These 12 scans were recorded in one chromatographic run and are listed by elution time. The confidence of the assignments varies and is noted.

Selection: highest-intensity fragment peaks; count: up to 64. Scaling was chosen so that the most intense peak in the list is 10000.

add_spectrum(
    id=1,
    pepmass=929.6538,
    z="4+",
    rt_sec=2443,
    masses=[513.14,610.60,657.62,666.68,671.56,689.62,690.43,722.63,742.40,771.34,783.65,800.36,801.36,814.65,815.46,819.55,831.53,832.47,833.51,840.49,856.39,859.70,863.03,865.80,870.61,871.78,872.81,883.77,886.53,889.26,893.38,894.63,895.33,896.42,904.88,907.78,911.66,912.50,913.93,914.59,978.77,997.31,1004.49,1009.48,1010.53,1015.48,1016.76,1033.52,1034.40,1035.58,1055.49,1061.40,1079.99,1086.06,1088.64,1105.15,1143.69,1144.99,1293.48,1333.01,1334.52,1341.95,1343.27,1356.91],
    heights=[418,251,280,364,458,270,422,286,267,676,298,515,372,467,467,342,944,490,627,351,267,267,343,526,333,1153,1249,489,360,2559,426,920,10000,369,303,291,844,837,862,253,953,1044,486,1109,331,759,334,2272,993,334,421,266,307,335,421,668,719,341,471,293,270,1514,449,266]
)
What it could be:
1. EASDGTGASQEPPTTDSQEAQSPGHSSAGQEGEDTLR isolated at M+1: fairly confident
Organism: Homo sapiens | Neutral mass: 3714.586 Da (M+1 peak) | Order taken from the database: E1-A8, S9-E11, P12-T15, D16-Q18, A20-A28, G29-E31, G32-R37
Assignments:
690.43  y6
1004.49  y9
913.93  y18^2
978.77  y19^2
1143.69  y22^2
1341.95  y26^2
1009.48  y29^3
1015.48  b11-H2O
871.78  b18-H2O^2 or b18-NH3^2
1033.52  b11 or y20-H2O^2

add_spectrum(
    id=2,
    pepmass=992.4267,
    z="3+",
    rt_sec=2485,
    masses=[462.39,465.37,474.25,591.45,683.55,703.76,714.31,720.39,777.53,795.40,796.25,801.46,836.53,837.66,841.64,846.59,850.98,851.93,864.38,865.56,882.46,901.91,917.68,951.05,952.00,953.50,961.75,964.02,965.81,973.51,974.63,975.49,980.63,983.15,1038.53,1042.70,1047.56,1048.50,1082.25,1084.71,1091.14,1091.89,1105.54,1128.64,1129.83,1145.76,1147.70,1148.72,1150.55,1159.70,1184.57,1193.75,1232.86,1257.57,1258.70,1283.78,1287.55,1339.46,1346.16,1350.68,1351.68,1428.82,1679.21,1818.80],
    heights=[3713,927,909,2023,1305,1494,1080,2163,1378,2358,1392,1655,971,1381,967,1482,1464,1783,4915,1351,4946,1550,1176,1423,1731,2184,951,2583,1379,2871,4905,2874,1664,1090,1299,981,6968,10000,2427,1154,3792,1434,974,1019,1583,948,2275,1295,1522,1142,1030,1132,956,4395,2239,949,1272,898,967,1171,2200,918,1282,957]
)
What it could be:
1. EQSHAEISPPAESGQAVEEC[+47.9847]KEEGEEK: doubtful
Neutral mass: 2974.258 Da
Assignments:
462.39  y4
591.45  y5
720.39  y6
1257.57  y10
1047.56  y19^2
1091.14  y20^2
795.40  b7
882.46  b8
1038.53  y19-H2O^2
864.38  b8-H2O
801.46  b16-H2O^2
1128.64  b21^2 or y9
1147.70  y21^2 or b11
1350.68  b25^2 or y25-H2O^2
796.25  b7 isotope
865.56  b8-H2O isotope

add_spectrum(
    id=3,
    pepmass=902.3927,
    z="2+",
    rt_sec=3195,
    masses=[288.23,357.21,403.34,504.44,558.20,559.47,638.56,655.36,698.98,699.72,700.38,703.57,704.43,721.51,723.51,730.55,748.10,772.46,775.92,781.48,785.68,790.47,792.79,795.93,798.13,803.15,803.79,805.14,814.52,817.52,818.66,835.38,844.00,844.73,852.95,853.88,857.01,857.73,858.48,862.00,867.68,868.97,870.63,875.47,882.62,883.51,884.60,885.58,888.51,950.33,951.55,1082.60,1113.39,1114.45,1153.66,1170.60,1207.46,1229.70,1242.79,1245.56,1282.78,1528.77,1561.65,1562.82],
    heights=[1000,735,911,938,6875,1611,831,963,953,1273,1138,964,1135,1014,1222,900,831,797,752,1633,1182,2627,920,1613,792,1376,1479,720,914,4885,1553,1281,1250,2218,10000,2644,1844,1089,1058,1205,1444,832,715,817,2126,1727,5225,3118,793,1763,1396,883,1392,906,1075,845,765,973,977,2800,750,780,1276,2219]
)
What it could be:
1. IQFDEGYDNYPGQEK isolated at M+1: leaning
2. IQ[Deamidated]FDEGYDNYPGQEK: doubtful
Organism: Homo sapiens | Neutral mass: 1802.771 Da (M+1 peak)
Assignments (first sequence):
558.20  y5
721.51  y6
835.38  y7
1113.39  y9
1170.60  y10
1561.65  y13
781.48  y13^2
852.95  b7
1245.56  b10
772.46  y13-H2O^2
950.33  y8 or b8-H2O
853.88  b7 isotope
1114.45  y9 isotope

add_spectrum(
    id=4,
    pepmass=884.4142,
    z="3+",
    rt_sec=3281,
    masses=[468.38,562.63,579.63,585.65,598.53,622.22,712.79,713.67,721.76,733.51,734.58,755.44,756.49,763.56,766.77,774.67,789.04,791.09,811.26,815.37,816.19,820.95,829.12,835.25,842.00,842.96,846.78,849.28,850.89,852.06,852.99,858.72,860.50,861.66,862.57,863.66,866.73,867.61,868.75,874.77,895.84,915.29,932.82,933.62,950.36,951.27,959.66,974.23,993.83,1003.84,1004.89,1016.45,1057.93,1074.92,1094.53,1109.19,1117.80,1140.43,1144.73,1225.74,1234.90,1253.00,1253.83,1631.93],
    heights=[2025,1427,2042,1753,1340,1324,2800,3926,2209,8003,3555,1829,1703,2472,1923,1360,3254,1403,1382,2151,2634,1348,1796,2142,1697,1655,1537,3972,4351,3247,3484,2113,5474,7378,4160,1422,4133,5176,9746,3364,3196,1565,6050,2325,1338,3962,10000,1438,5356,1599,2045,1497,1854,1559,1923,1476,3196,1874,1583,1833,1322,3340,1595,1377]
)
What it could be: none found
Neutral mass: 2650.221 Da

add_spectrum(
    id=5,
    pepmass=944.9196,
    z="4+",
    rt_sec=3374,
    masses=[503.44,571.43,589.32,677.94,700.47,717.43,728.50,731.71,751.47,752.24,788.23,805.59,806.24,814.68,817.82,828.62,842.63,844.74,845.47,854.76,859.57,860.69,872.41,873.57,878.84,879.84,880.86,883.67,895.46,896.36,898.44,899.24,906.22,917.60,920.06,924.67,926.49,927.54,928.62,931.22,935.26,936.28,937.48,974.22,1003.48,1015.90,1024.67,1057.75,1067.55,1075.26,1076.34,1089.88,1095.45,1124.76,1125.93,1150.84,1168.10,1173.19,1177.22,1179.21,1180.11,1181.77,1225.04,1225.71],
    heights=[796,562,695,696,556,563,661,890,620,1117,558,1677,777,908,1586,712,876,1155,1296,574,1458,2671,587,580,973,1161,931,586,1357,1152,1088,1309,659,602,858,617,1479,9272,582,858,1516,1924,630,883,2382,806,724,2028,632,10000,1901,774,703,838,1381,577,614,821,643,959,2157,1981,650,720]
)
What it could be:
1. QISYNYSDLDQSNVTEETPEGEEHHPVADTENK isolated at M+1: fairly confident
Organism: Homo sapiens | Neutral mass: 3775.649 Da (M+1 peak) | Order taken from the database: Q1-S7, D8-Q11, T18-K33
Assignments:
895.46  y16^2
1024.67  y18^2
1075.26  y19^2
1124.76  y20^2
1181.77  y21^2
1225.04  y22^2
974.22  y26^3
752.24  b6-NH3
1067.55  b9-NH3
1057.75  y28^3 or b28^3

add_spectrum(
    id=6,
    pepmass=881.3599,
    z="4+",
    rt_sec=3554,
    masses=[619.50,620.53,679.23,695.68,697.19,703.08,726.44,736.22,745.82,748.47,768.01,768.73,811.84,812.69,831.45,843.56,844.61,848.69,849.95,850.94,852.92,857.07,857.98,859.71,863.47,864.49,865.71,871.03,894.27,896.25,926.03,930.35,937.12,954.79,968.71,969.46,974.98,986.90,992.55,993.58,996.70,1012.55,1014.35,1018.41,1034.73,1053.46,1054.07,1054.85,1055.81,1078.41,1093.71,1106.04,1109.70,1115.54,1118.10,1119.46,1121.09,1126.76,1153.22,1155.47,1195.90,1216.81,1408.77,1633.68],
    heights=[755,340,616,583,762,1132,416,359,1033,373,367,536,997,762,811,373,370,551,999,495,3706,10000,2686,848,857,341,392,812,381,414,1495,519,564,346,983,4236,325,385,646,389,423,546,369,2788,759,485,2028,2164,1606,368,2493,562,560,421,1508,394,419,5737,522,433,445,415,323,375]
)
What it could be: none found
Neutral mass: 3521.410 Da

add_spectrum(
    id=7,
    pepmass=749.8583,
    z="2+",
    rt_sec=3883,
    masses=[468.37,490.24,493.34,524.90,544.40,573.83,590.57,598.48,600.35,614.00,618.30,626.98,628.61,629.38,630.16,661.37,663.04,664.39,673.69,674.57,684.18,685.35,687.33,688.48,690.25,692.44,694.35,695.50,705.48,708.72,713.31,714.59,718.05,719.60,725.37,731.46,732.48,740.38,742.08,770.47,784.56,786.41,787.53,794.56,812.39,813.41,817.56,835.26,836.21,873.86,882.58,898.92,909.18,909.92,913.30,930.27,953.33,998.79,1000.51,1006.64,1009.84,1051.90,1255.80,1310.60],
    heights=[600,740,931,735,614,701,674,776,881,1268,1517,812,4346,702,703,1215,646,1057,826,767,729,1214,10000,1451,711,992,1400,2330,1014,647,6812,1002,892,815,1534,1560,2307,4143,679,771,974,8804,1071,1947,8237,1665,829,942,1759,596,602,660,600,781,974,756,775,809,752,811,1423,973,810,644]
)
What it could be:
1. SYIEGYVPSQADVA: leaning
Neutral mass: 1497.702 Da
Assignments:
687.33  y7
786.41  y8
1006.64  y10
493.34  b4
713.31  b6
812.39  b7
1310.60  b12
695.50  b6-H2O
685.35  a6
740.38  precursor-H2O^2
688.48  y7 isotope
787.53  y8 isotope
813.41  b7 isotope

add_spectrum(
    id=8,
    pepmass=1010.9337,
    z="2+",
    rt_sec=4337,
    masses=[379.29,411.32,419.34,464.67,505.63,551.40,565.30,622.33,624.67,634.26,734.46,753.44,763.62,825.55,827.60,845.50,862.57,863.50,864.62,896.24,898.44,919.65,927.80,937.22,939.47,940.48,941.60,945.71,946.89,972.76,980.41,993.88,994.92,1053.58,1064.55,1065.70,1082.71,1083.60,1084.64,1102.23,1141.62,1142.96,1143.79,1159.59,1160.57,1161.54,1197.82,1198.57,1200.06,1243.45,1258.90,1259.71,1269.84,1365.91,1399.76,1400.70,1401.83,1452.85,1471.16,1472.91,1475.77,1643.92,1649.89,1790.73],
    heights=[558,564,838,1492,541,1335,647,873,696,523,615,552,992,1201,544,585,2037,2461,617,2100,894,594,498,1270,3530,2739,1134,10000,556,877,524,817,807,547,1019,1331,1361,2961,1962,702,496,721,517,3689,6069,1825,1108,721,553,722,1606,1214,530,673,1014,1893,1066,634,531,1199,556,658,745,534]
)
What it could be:
1. IMQSSSEVGYDAMAGDFVN: confident
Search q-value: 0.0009 | Organism: Homo sapiens | Neutral mass: 2019.853 Da | Order taken from the database: I1-S6, G15-D16, F17-N19
Assignments:
379.29  y3
551.40  y5
622.33  y6
753.44  y7
939.47  y9
1159.59  y11
1258.90  y12
634.26  b6
763.62  b7
862.57  b8
919.65  b9
1082.71  b10
1197.82  b11
1399.76  b13
1141.62  y11-H2O
845.50  b8-NH3
1064.55  b10-H2O
1065.70  b10-NH3
1452.85  b14-H2O
1259.71  y12 isotope

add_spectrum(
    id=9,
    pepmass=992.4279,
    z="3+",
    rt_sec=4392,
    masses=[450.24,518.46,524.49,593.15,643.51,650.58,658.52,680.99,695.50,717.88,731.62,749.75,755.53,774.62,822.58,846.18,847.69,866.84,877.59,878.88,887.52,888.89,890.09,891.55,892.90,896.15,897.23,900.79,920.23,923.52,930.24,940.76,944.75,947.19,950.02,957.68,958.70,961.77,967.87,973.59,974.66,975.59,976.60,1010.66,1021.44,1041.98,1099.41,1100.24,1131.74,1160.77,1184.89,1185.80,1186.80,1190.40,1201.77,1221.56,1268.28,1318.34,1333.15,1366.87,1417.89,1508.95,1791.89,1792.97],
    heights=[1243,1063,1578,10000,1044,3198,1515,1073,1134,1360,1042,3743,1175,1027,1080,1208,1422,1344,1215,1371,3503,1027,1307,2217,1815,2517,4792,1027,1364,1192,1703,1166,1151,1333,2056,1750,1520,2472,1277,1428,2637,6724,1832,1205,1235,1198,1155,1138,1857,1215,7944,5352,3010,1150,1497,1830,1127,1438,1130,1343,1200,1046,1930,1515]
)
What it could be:
1. NCEAPYIPEVSSPTDTSNFDVDDDCLK isolated at M+1: doubtful
Neutral mass: 2974.262 Da (M+1 peak)
Assignments:
593.15  y5
930.24  y17^2
1791.89  b17
877.59  y16-H2O^2
1099.41  b10-NH3
887.52  b17-H2O^2
1792.97  b17 isotope

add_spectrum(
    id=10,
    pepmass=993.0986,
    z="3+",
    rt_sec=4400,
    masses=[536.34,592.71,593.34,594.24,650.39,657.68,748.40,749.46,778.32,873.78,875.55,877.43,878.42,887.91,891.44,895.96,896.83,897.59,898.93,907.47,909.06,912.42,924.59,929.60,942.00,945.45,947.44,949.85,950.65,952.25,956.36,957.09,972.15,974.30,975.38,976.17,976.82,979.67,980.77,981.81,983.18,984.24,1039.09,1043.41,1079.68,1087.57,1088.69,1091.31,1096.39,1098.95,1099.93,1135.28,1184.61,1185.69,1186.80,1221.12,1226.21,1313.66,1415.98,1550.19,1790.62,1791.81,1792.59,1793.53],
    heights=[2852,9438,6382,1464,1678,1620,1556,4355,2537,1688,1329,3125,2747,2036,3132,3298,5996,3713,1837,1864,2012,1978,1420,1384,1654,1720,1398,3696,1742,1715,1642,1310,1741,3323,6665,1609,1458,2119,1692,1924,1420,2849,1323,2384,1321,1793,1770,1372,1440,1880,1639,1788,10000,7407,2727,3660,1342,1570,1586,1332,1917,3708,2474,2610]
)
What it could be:
1. KPEDWDEEM[Oxidation]DGEWEPPVIQNPEYK isolated at M+1: fairly confident
Organism: Homo sapiens | Neutral mass: 2976.274 Da (M+1 peak) | Order taken from the database: K1-E7, M9-W13, P16-V17, P21-K24
Assignments:
536.34  y4
650.39  y5
778.32  y6
891.44  y7
1087.57  y9
1184.61  y10
592.71  y10^2
1313.66  y11
974.30  y16^2
1039.09  y17^2
896.83  b14^2
945.45  b15^2
1043.41  b17^2
1221.12  b20^2
887.91  b14-H2O^2
1185.69  y10 isotope

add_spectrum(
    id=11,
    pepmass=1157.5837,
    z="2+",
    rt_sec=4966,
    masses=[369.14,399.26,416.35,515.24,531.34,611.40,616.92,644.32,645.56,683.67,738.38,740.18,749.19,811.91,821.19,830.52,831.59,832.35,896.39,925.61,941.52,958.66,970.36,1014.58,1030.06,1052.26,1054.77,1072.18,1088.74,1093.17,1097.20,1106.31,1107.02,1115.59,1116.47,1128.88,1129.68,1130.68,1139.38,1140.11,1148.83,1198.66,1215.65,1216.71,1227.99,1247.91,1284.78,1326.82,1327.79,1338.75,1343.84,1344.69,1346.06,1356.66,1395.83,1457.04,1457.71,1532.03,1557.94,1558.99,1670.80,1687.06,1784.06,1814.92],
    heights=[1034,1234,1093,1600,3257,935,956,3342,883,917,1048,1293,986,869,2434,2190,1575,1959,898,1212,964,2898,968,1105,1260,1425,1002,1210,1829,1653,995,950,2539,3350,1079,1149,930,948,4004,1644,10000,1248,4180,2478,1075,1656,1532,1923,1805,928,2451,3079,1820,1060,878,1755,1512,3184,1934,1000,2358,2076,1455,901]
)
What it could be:
1. EQELQQTLQ[Deamidated]QEQSVLDQLR: leaning
2. EQELQQTLQQ[Deamidated]EQSVLDQLR: doubtful
The doubt is over which residue is modified.
Organism: Homo sapiens | Neutral mass: 2313.153 Da
Assignments (first sequence):
416.35  y3
531.34  y4
644.32  y5
830.52  y7
958.66  y8
1215.65  y10
1344.69  y11
1457.71  y12
1814.92  y15
1093.17  y18^2
970.36  b8
1356.66  b11
1670.80  b14
399.26  y3-NH3
941.52  y8-NH3
1198.66  y10-NH3
369.14  b3-H2O
611.40  b5-NH3
738.38  b6-H2O
1148.83  precursor-H2O^2
1216.71  y10 isotope

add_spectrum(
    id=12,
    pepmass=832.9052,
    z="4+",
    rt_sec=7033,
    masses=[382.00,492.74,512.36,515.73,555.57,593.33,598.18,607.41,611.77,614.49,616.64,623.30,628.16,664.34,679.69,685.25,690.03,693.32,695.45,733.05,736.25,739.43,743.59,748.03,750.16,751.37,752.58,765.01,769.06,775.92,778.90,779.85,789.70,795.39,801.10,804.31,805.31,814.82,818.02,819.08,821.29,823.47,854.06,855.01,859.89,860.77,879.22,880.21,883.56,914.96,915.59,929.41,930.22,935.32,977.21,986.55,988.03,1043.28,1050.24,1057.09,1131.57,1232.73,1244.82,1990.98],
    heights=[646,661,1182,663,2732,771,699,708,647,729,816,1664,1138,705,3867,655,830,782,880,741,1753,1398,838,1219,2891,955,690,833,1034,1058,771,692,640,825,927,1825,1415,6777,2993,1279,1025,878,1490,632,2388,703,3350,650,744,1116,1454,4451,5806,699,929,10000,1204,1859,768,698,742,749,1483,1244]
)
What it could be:
1. WYQADSPPADLLLTEEEFLSFLHPEHSR isolated at M+1: doubtful
Neutral mass: 3327.592 Da (M+1 peak)
Assignments:
555.57  y9^2
611.77  y10^2
685.25  y11^2
750.16  y12^2
814.82  y13^2
879.22  y14^2
929.41  y15^2
695.45  y17^3
795.39  y20^3
859.89  y22^3
664.34  b5
1131.57  b10
679.69  b12^2
915.59  b16^2
607.41  y5-H2O
977.21  y16-H2O^2

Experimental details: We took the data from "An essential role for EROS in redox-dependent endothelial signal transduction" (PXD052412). Sample organism: Homo sapiens. The proteins were cleaved with trypsin. Acquisition details: instrument LTQ Orbitrap Elite, fragmentation CID. Fragment m/z values are accurate only to about 0.5.